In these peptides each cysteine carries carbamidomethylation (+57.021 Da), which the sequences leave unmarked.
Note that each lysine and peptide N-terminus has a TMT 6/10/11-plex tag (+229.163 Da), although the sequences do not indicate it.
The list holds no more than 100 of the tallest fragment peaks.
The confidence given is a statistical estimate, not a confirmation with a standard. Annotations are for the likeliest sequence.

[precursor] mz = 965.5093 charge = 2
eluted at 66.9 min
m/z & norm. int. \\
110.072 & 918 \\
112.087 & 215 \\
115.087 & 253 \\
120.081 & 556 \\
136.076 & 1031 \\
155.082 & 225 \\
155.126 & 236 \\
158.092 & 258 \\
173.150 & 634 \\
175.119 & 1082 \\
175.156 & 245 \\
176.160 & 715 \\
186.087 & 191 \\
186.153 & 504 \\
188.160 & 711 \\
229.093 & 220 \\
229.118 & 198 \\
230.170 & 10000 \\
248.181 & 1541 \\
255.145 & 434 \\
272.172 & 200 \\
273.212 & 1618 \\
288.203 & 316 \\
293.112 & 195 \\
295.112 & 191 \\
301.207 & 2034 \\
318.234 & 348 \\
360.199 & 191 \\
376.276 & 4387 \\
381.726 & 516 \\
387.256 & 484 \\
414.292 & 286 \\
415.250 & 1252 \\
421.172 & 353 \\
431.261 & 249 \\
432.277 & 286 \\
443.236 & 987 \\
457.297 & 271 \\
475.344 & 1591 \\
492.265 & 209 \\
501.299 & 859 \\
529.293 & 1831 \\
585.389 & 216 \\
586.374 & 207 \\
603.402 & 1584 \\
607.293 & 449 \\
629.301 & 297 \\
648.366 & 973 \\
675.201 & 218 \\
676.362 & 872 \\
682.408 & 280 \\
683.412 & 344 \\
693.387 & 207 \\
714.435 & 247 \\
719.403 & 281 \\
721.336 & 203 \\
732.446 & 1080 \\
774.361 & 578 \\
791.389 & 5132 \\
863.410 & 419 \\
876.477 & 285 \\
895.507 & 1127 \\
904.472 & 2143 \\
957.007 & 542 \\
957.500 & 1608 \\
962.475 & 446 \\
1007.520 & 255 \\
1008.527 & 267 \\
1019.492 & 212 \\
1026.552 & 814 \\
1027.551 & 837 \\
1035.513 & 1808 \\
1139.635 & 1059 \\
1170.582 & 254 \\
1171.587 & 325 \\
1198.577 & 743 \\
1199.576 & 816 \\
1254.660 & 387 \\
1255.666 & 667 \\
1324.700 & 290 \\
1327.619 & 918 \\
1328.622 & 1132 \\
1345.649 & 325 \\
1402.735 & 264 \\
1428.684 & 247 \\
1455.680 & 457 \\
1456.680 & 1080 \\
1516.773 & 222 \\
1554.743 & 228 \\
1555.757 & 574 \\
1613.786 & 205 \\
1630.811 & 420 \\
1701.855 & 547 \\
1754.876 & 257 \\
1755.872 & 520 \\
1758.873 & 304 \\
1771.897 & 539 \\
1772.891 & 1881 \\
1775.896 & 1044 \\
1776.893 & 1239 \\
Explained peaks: 376.276: y(1), 475.344: y(2), 603.402: y(3), 732.446: y(4), 895.507: y(5), 1026.552: y(6), 1139.635: y(7), 1254.660: y(8), 301.207: b(1), 415.250: b(2), 529.293: b(3), 676.362: b(4), 791.389: b(5), 904.472: b(6), 1035.513: b(7), 1198.577: b(8), 1327.619: b(9), 1455.680: b(10), 1554.743: b(11), 585.389: y(3)-H2O, 586.374: y(3)-NH3, 714.435: y(4)-H2O, 774.361: b(5)-NH3, 273.212: a(1), 387.256: a(2), 501.299: a(3), 648.366: a(4), 876.477: a(6), 1007.520: a(7), 1170.582: a(8), 957.007: p-NH3(2+), 229.093: int. NN, 229.118: int. DL, 293.112: int. YE, 295.112: int. MY, 421.172: int. YEQ, 120.081: Imm-F, 136.076: Imm-Y, 230.170: cleaved tag, 1008.527: a(7)+i, 1027.551: y(6)+i, 1171.587: a(8)+i, 1199.576: b(8)+i, 1328.622: b(9)+i
Proposed peptide: ANNFDLMYEQVK (near certain)
Molecular formula: C81[13C]8H138N18[15N]2O25S
Calculated mass: 1929.0072 Da
Bonds covered: 11 of 11
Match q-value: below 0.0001

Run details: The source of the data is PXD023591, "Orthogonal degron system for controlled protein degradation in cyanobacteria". Material from Synechococcus elongatus PCC 7942 = FACHB-805 was analysed. Experimental condition: strain: PCC 7942; method: TMT labelling, nanoLC-MS/MS Q Exactive HF-X, HCD DDA; mixed conditions: uninduced, 2 h induced, 4 h induced degron system (3 replicates each). Protein cleavage by trypsin.